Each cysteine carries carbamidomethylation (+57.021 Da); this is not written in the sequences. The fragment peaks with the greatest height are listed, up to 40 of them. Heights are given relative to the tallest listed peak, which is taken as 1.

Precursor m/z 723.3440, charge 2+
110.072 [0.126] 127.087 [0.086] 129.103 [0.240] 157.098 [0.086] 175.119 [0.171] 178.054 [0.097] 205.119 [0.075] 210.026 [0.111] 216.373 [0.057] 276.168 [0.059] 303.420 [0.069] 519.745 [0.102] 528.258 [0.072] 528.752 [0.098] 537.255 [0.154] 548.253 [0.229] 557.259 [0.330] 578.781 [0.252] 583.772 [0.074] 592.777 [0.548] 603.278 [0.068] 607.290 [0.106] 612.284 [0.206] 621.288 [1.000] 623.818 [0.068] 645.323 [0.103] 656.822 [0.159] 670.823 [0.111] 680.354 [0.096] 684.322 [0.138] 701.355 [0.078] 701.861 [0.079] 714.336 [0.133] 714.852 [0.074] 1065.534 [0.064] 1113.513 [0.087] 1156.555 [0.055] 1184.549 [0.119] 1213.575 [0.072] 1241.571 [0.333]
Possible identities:
  GEGHRFPSTSGAGVS, probability 99%
Formula: C60H92N20O22 | Precursor error: +2.7 ppm | Protein's organism: Candidatus Nitrospira
Labelled peaks: [(110.072, "imm. H"), (129.103, "GV-CO internal"), (157.098, "GV internal"), (205.119, "y2"), (519.745, "b10-H2O 2+"), (528.752, "b10 2+"), (537.255, "b5"), (548.253, "b11-H2O 2+"), (557.259, "b11 2+"), (583.772, "b12-H2O 2+"), (592.777, "b12 2+"), (612.284, "b13-H2O 2+"), (621.288, "b13 2+"), (670.823, "b14 2+"), (684.322, "b6"), (714.336, "p-H2O 2+"), (1065.534, "y11"), (1113.513, "b11"), (1156.555, "a12"), (1184.549, "b12"), (1213.575, "a13"), (1241.571, "b13")]

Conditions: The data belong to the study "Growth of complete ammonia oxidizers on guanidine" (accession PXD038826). The sample was taken from Candidatus Nitrospira inopinata. Enzyme: trypsin. These are HCD spectra acquired on Q Exactive HF.